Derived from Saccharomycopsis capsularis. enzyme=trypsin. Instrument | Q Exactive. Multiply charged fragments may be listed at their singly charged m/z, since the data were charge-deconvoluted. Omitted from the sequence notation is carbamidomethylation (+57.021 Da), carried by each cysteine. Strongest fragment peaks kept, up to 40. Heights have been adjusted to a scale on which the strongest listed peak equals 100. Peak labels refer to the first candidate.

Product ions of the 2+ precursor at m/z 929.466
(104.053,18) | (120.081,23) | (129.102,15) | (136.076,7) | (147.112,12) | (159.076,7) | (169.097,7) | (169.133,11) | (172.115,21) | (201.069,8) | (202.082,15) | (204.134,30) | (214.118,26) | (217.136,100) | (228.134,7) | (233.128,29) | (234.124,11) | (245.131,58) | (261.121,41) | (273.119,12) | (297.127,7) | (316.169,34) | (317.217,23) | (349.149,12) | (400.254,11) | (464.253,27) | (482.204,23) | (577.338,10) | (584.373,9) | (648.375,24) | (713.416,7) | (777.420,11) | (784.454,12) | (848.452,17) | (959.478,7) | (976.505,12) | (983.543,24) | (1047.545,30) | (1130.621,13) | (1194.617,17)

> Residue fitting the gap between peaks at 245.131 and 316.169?
A gap of 71.038 fits alanine (A), residue mass 71.037.

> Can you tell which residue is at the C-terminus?
K, that is, lysine.

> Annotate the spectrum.
147.112 -> y1 | 204.134 -> y2 | 317.217 -> y3 | 464.253 -> y4 | 577.338 -> y5 | 648.375 -> y6 | 777.420 -> y7 | 848.452 -> y8 | 976.505 -> y9 | 1047.545 -> y10 | 1194.617 -> y11 | 245.131 -> b2 | 316.169 -> b3 | 129.102 -> y1-H2O | 400.254 -> y4-CH4SO | 584.373 -> y6-CH4SO | 713.416 -> y7-CH4SO | 784.454 -> y8-CH4SO | 959.478 -> y9-NH3 | 983.543 -> y10-CH4SO | 1130.621 -> y11-CH4SO | 217.136 -> a2 | 159.076 -> internal AS | 202.082 -> internal SN | 273.119 -> internal ASN | 349.149 -> internal SNF | 104.053 -> M immonium | 120.081 -> F immonium

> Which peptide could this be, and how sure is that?
MLASNFFAQAEALM[Oxidation]LGK
Certainty: 99%
Also possible: none

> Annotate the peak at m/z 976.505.
Assignment for m/z 976.505: y9, i.e. the last 9 residues (QAEALMLGK), charge 1+.

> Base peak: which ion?
The identity of the m/z 217.136 peak is a2: the first 2 residues (ML), charge 1+, minus CO.

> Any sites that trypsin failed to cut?
Missed cleavages: none.